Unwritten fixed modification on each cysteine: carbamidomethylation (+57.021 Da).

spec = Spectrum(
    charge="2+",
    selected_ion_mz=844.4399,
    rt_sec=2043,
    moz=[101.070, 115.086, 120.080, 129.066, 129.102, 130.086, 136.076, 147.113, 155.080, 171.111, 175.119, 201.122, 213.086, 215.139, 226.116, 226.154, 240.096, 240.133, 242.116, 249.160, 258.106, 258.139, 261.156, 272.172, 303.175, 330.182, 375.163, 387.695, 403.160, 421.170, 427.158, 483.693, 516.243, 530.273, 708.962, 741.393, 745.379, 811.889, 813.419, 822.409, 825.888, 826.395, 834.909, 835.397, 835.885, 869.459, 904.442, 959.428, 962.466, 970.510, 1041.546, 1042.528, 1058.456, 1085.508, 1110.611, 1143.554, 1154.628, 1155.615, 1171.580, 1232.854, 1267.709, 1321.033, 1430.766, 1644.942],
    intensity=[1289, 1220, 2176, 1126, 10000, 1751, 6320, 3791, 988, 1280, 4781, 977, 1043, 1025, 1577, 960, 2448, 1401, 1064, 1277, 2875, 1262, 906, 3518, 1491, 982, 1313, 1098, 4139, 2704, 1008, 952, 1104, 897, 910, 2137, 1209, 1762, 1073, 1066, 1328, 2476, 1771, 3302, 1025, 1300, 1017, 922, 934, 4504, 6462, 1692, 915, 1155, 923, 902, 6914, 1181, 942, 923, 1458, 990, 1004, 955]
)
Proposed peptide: EQYILATQQNNLPR 0.99
Mods: none; Calculated mass: 1686.8689 Da; Precursor error: -2.2 ppm; Explained intensity: 44%; Order not fixed by the main ion series: E1-Q2, Q9-L12
Peak annotations: 101.070 Q immonium, 136.076 Y immonium, 175.119 y1, 240.096 b2-H2O, 258.106 b2, 272.172 y2, 403.160 b3-H2O, 421.170 b3, 516.243 b4-H2O, 741.393 y6, 869.459 y7, 970.510 y8, 1041.546 y9, 1154.628 y10, 1171.580 b10-H2O, 1267.709 y11, 1430.766 y12

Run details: Recorded for this sample: run type: standard. The fragmentation method was HCD. These are synthetic peptides, not a digest.